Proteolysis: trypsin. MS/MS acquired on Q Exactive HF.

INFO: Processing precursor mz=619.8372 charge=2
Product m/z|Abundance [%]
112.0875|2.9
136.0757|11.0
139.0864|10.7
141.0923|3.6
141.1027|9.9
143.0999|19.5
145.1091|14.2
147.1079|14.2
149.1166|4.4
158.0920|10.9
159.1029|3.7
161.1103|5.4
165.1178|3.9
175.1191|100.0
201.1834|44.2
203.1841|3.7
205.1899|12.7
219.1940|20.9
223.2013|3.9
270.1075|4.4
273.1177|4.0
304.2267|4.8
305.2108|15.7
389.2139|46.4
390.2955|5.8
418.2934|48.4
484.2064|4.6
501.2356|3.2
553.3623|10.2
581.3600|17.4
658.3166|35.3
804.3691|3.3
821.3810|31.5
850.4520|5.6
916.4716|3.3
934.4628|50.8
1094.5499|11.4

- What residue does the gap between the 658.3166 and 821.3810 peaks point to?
  The spacing comes out at 163.0644. That corresponds to tyrosine (Y), residue mass 163.0633.

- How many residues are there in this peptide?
  8 residues in total.

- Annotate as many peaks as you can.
  112.0875 immonium R-NH3; 136.0757 immonium Y; 158.0920 y1-NH3; 175.1191 y1; 270.1075 PGD internal; 273.1177 y2-NH3; 305.2108 intact tag; 389.2139 y3; 418.2934 b1; 484.2064 PGDVD internal; 553.3623 a2; 581.3600 b2; 658.3166 y6; 821.3810 y7; 850.4520 b5

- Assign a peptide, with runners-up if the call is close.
  1. (+304.21)-LYPGDVDR - probable

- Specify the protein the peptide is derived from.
  Alpha-1,4 glucan phosphorylase (A0A3Q1FTD3), residues 418 to 425.